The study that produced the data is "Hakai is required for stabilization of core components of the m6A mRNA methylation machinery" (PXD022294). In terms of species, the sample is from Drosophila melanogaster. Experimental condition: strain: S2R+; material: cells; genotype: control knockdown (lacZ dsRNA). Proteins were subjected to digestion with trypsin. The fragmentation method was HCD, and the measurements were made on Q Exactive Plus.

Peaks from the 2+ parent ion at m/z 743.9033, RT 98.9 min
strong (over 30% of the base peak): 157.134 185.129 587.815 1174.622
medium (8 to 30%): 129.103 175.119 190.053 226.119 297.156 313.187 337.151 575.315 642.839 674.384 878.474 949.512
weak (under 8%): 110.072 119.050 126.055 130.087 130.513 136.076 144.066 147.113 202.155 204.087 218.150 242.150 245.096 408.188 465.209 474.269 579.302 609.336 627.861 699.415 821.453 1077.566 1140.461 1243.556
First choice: ALQPQAGFVTGAQAK, 0.99
Theoretical neutral mass: 1485.7940 Da | Mass error: -1.3 ppm | Cleavages seen: 11 of 14 | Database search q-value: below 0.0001 | Source protein: Dynamin associated protein 160, isoform D (Dap160, M9ND00) | Protein positions: 24-38 | Taxon: Drosophila melanogaster
Peaks accounted for:
  147.113 y1+ +K
  218.150 y2+ +A
  474.269 y5+ +GAQ
  575.315 y6+ +T
  674.384 y7+ +V
  821.453 y8+ +F
  878.474 y9+ +G
  949.512 y10+ +A
  1077.566 y11+ +Q
  1174.622 y12+ +P
  587.815 y12++
  185.129 b2+ +AL
  313.187 b3+ +Q
  609.336 b6+ +PQA
  129.103 y1-H2O+
  130.087 y1-NH3+
  579.302 y12-NH3++
  642.839 y13-H2O++
  157.134 a2+
  226.119 int. QP
  242.150 int. LQ
  297.156 int. PQA